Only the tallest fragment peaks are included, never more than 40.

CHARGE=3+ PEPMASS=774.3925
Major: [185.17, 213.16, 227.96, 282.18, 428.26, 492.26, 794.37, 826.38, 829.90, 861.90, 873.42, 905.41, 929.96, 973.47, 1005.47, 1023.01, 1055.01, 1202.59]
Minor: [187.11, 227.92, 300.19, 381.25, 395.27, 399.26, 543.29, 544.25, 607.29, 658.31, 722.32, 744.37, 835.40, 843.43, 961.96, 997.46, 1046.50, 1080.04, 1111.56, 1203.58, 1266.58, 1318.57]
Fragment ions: 492.26 [y4], 607.29 [y5], 722.32 [y6], 835.40 [y7], 1266.58 [y11], 826.38 [y15++], 861.90 [y16++], 905.41 [y17++], 961.96 [y18++], 1005.47 [y19++], 1055.01 [y20++], 1111.56 [y21++], 213.16 [b2], 399.26 [b4], 428.26 [y4-CH4SO], 543.29 [y5-CH4SO], 658.31 [y6-CH4SO], 829.90 [y16-CH4SO++], 873.42 [y17-CH4SO++], 929.96 [y18-CH4SO++], 973.47 [y19-CH4SO++], 1023.01 [y20-CH4SO++], 1046.50 [y20-NH3++], 381.25 [b4-H2O], 185.17 [a2], 187.11 [int(VS)], 282.18 [int(LVS-H2O)], 300.19 [int(LVS)]
Possible sequences: {"VLVSLSAGGRDPGNYLDDGLM[Oxidation]R": 0.99}
PTMs: oxidation on M21
Molecular formula: C98H161N29O34S
Mass error: +3.2 ppm
Intensity explained: 80%
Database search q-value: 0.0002

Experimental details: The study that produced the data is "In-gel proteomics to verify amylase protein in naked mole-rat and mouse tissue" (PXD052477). Species in the dataset: Mus musculus and Heterocephalus glaber. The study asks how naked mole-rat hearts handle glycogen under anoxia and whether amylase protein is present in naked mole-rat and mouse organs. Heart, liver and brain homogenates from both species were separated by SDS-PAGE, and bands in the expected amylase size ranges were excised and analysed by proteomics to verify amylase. Experimental condition: extract: in-gel tryptic digest. The protein sample was treated with trypsin for digestion. Mass spectrometer: Orbitrap Exploris 480. Fragmentation method: HCD.